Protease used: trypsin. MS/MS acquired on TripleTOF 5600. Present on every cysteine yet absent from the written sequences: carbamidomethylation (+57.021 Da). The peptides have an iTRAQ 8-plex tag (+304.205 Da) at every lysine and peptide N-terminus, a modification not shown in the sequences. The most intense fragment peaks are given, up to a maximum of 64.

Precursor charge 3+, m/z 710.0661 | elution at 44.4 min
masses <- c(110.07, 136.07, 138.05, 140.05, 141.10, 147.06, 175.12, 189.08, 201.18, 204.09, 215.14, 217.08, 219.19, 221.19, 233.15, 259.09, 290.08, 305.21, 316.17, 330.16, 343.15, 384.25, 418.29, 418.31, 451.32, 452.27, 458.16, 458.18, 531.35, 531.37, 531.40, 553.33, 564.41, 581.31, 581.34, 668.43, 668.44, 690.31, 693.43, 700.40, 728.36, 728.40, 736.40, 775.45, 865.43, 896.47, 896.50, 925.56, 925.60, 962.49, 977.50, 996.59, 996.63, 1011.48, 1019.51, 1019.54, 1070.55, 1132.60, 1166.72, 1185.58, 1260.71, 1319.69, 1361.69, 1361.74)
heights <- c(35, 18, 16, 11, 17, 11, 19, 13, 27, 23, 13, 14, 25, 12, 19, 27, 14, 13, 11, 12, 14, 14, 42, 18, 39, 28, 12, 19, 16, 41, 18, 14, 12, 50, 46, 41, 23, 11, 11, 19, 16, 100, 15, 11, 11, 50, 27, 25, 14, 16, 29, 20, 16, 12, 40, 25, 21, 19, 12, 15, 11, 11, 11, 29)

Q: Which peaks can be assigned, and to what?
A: {"175.12": "y1 +R", "736.40": "y6", "865.43": "y7 +E", "962.49": "y8 +P", "1019.51": "y9 +G", "1132.60": "y10 +L", "1361.69": "y13 +TGA", "418.29": "b1 +L", "531.37": "b2 +L", "668.44": "b3 +H", "384.25": "b4^2 +V", "925.56": "b6 +TG", "996.63": "b7 +A", "1166.72": "b9 +LG", "330.16": "ESL internal", "110.07": "imm H"}

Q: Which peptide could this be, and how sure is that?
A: LLHVTGALGPESLVFDR
Conf.: 99%
Not ruled out: none found

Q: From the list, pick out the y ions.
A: y1, y6, y7, y8, y9, y10 and y13.

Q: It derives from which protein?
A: Strictosidine synthase conserved region domain-containing protein (Ahy_B06g080343, A0A444YHW0), residues 46 to 62.

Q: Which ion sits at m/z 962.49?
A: At m/z 962.49 the ion is y8, which denotes the last 8 residues (PESLVFDR), charge 1+.